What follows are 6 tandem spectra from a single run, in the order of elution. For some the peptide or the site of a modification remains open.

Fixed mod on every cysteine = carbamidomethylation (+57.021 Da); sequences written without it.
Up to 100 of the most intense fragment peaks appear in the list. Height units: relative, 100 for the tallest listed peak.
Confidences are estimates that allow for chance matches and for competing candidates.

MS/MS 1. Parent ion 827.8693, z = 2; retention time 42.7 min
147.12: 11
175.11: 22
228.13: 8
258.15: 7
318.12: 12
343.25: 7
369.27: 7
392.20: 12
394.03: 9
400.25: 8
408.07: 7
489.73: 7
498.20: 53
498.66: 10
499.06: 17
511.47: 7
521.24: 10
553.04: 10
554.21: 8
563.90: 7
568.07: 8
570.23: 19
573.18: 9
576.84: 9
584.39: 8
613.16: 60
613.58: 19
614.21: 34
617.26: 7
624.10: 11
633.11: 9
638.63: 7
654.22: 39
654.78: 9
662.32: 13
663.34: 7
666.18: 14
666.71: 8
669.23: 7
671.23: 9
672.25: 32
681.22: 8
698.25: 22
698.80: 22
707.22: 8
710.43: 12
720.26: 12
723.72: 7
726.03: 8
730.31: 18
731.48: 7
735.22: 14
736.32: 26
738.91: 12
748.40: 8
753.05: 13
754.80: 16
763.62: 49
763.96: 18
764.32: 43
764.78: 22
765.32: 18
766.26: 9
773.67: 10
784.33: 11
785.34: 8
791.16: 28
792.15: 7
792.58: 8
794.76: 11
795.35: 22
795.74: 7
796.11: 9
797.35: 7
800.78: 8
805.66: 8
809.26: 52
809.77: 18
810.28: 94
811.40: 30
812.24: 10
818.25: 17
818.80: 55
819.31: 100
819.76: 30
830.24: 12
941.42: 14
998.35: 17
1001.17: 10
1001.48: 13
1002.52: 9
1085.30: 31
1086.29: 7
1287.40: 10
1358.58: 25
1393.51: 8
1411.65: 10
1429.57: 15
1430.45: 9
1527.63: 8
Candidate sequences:
1) KPAASDSGN[Deamidated]GDTYQSR	high, 90%
Formula: C66H103N21O29 | Calculated monoisotopic mass: 1653.7231 Da | From protein: ATP-dependent RNA helicase DDX4 (Ddx4, Q61496) | Protein positions: 161-176 | Taxon: Mus musculus
Labelled peaks: 175.11 is y(1) +R, 654.22 is y(5), 941.42 is y(8) +N[Deamidated]GD, 998.35 is y(9) +G, 1085.30 is y(10) +S, 1287.40 is y(12) +SD, 1358.58 is y(13) +A, 1429.57 is y(14) +A, 763.62 is y(15)^2 +P, 570.23 is b(6), 1001.48 is b(11), 1393.51 is b(14) +TYQ, 809.26 is y(7)-NH3, 553.04 is y(4) or b(6)-NH3, 819.31 is parent-H2O^2, 1002.52 is b(11) iso1, 1086.29 is y(10) iso1, 1430.45 is y(14) iso1

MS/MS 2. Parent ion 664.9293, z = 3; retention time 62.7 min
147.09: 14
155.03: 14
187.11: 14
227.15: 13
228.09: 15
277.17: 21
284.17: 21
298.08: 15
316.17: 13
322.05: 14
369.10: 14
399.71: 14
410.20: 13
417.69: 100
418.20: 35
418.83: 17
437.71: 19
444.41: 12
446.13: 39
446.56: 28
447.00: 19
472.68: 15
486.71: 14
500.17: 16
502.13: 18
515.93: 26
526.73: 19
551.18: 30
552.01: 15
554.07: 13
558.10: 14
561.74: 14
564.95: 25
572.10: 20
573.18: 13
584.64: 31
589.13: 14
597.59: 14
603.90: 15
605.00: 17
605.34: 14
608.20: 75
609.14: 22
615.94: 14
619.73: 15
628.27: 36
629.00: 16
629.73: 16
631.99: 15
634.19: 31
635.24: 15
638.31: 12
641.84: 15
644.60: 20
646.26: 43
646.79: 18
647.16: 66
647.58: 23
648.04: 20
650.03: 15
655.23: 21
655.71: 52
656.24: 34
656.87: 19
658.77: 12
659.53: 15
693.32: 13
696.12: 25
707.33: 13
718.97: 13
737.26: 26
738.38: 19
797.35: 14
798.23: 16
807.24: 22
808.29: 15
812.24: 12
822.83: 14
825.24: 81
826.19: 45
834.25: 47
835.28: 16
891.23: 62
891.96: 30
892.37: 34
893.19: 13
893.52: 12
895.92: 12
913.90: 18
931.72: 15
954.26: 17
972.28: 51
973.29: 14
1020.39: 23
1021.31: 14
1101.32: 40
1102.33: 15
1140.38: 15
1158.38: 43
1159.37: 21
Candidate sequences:
1) EHQDGEEFEGPEGSCER at M+1	very high, 99%
Formula: C79H114N24O35S | Calculated monoisotopic mass: 1990.7599 Da | From protein: Kielin/chordin-like protein (Kcp, Q3U492) | Protein positions: 907-923 | Taxon: Mus musculus
Labelled peaks: 551.18 is y(4), 608.20 is y(5) +G, 737.26 is y(6) +E, 834.25 is y(7) +P, 417.69 is y(7)^2, 891.23 is y(8) +G, 446.13 is y(8)^2, 1020.39 is y(9) +E, 584.64 is y(10)^2 +F, 931.72 is y(16)^2, 284.17 is b(5)^2, 696.12 is b(6) +E, 825.24 is b(7) +E, 972.28 is b(8) +F, 486.71 is b(8)^2, 1101.32 is b(9) +E, 1158.38 is b(10) +G, 628.27 is b(11)^2 +P, 807.24 is b(7)-H2O, 954.26 is b(8)-H2O, 1140.38 is b(10)-H2O, 609.14 is y(5) iso1, 826.19 is b(7) iso1, 835.28 is y(7) iso1, 973.29 is b(8) iso1, 1021.31 is y(9) iso1, 1102.33 is b(9) iso1, 1159.37 is b(10) iso1

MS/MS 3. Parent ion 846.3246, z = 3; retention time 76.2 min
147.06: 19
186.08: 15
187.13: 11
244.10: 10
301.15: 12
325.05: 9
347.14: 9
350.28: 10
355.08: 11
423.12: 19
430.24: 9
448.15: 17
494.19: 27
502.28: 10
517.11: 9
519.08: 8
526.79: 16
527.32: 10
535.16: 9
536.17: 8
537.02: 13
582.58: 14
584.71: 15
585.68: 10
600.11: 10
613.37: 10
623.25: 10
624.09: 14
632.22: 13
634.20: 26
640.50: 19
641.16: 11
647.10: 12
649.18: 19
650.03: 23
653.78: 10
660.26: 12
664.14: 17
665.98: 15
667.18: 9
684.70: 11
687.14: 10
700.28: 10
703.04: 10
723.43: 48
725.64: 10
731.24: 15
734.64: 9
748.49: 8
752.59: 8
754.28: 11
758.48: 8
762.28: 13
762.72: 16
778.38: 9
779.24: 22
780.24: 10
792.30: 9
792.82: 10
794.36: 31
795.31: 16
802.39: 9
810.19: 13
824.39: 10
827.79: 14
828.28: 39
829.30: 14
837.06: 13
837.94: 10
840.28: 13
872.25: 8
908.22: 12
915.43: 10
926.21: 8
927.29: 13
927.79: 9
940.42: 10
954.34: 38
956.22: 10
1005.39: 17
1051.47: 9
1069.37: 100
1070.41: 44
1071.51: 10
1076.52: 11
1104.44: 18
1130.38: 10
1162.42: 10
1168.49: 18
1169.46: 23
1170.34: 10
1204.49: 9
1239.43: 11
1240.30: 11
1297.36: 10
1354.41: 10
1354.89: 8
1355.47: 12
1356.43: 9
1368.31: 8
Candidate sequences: no peptide assigned

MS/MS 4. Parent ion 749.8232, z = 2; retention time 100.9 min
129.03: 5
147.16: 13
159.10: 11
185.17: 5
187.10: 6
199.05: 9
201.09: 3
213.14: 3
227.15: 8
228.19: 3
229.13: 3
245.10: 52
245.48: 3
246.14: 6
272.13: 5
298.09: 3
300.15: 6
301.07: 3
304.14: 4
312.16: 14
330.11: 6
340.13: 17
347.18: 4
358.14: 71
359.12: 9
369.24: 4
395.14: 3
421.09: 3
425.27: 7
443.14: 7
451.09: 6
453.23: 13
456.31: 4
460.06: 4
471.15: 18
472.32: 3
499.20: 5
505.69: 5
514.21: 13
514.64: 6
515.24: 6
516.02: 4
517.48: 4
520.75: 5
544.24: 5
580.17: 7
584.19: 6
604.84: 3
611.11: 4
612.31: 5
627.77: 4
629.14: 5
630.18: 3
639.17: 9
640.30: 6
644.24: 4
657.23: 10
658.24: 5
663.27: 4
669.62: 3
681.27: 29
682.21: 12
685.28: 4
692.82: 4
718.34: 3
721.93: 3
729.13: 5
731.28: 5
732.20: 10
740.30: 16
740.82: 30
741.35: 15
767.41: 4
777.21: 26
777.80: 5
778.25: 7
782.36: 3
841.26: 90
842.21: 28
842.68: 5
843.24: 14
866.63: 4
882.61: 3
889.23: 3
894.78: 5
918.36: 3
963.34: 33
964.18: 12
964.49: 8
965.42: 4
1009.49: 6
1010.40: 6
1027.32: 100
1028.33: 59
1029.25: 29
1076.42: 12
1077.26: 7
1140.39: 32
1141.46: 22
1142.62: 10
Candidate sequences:
1) EDILWCTEM[Oxidation]ER at M+1	very high, 99%
Formula: C62H96N16O23S2 | Calculated monoisotopic mass: 1496.6276 Da | From protein: DNA (cytosine-5)-methyltransferase 3A (Dnmt3a, O88508) | Protein positions: 852-862 | Taxon: Mus musculus
Labelled peaks: 304.14 is y(2) +ER, 451.09 is y(3) +M[Oxidation], 580.17 is y(4) +E, 681.27 is y(5) +T, 841.26 is y(6) +C, 1027.32 is y(7) +W, 514.21 is y(7)^2, 1140.39 is y(8) +L, 245.10 is b(2) +ED, 358.14 is b(3) +I, 471.15 is b(4) +L, 657.23 is b(5) +W, 918.36 is b(7) +CT, 663.27 is y(5)-H2O, 227.15 is b(2)-H2O, 340.13 is b(3)-H2O, 453.23 is b(4)-H2O, 639.17 is b(5)-H2O, 330.11 is a(3), 443.14 is a(4), 740.30 is parent-H2O^2, 159.10 is Imm-W, 359.12 is b(3) iso1, 472.32 is b(4) iso1, 658.24 is b(5) iso1, 682.21 is y(5) iso1, 842.21 is y(6) iso1, 1028.33 is y(7) iso1, 1141.46 is y(8) iso1

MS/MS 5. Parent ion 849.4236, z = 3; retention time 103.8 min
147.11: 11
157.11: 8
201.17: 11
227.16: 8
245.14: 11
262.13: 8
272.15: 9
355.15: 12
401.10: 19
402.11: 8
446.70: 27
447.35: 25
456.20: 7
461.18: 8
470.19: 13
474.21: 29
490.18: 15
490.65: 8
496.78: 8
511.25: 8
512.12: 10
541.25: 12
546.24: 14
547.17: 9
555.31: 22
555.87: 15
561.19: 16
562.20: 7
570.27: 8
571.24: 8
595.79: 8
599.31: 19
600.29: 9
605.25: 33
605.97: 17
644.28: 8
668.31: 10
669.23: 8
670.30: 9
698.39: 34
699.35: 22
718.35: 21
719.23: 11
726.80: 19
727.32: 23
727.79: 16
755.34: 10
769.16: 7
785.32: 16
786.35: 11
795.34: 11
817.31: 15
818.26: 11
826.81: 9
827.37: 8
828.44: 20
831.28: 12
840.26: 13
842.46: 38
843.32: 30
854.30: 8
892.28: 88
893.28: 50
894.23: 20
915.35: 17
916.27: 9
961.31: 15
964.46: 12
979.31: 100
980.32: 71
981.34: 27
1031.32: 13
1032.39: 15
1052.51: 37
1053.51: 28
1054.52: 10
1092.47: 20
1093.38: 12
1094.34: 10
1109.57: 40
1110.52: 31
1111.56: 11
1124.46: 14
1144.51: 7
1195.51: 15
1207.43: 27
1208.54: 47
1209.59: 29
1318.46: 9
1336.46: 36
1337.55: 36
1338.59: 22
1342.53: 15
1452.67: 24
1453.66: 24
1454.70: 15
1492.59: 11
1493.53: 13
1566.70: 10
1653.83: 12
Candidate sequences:
1) LRETVVSGPLGVEDISPSM[Oxidation]SPDDK at M+2	very high, 99%
Formula: C107H178N28O41S | Calculated monoisotopic mass: 2543.2425 Da | From protein: TP53-binding protein 1 (Trp53bp1, A0A5H1ZRL7) | Protein positions: 1358-1381 | Taxon: Mus musculus
Labelled peaks: 147.11 is y(1) +K, 262.13 is y(2) +D, 474.21 is y(4) +PD, 561.19 is y(5) +S, 795.34 is y(7) +SM[Oxidation], 892.28 is y(8) +P, 446.70 is y(8)^2, 979.31 is y(9) +S, 490.18 is y(9)^2, 1207.43 is y(11) +DI, 1336.46 is y(12) +E, 1492.59 is y(14) +GV, 599.31 is b(5), 698.39 is b(6) +V, 785.32 is b(7) +S, 842.46 is b(8) +G, 470.19 is b(9)^2 +P, 1052.51 is b(10) +L, 1109.57 is b(11) +G, 555.31 is b(11)^2, 1208.54 is b(12) +V, 605.25 is b(12)^2, 1452.67 is b(14) +ED, 727.32 is b(14)^2, 826.81 is b(16)^2 +IS, 456.20 is y(4)-H2O, 961.31 is y(9)-H2O, 1318.46 is y(12)-H2O, 461.18 is b(9)-H2O^2, 595.79 is b(12)-H2O^2, 571.24 is a(5), 670.30 is a(6), 1092.47 is y(10) or b(11)-NH3, 562.20 is y(5) iso1, 600.29 is b(5) iso1, 893.28 is y(8) iso1, 980.32 is y(9) iso1, 1053.51 is b(10) iso1, 1110.52 is b(11) iso1, 1209.59 is b(12) iso1, 1337.55 is y(12) iso1, 1453.66 is b(14) iso1, 1493.53 is y(14) iso1

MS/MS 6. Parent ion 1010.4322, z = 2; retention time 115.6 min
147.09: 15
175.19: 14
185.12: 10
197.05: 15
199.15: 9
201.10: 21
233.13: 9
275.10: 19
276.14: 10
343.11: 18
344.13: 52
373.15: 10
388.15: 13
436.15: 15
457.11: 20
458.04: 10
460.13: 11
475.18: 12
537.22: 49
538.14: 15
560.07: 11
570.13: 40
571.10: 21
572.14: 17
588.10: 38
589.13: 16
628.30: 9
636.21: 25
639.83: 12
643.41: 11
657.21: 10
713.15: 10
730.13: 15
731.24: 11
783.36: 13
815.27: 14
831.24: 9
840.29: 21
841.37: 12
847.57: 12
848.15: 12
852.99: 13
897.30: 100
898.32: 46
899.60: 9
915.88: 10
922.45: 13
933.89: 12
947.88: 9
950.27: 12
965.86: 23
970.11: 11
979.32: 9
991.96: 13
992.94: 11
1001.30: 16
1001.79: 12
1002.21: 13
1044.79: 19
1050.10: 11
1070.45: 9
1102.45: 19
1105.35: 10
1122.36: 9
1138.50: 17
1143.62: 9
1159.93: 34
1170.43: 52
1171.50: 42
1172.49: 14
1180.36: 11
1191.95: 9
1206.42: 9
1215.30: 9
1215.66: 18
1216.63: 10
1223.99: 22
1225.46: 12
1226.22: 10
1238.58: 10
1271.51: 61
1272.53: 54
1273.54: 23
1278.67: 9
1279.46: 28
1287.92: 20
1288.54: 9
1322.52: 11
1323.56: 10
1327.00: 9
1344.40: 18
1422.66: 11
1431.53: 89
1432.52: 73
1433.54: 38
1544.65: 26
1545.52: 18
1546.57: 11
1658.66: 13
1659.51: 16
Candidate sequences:
1) EACNLCTCLGGFVTCTR at M+1	very high, 99%
Formula: C80H131N25O28S4 | Calculated monoisotopic mass: 2017.8478 Da | From protein: Kielin/chordin-like protein (Kcp, Q3U492) | Protein positions: 801-817 | Taxon: Mus musculus
Labelled peaks: 436.15 is y(3) +CTR, 537.22 is y(4) +T, 636.21 is y(5) +V, 783.36 is y(6) +F, 840.29 is y(7) +G, 897.30 is y(8) +G, 1170.43 is y(10) +CL, 1271.51 is y(11) +T, 1431.53 is y(12) +C, 1544.65 is y(13) +L, 1658.66 is y(14) +N, 201.10 is b(2) +EA, 475.18 is b(4) +CN, 588.10 is b(5) +L, 1122.36 is b(9), 343.11 is b(3)-H2O, 457.11 is b(4)-H2O, 570.13 is b(5)-H2O, 730.13 is b(6)-H2O, 831.24 is b(7)-H2O, 1105.35 is b(9)-NH3, 560.07 is a(5), 538.14 is y(4) iso1, 589.13 is b(5) iso1, 841.37 is y(7) iso1, 898.32 is y(8) iso1, 1171.50 is y(10) iso1, 1272.53 is y(11) iso1, 1432.52 is y(12) iso1, 1545.52 is y(13) iso1, 1659.51 is y(14) iso1

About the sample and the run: The analysed material came from Mus musculus. Cleavage enzyme: trypsin. Recorded with HCD fragmentation (instrument: Orbitrap Fusion Lumos). Fragment tolerance: 0.5 m/z.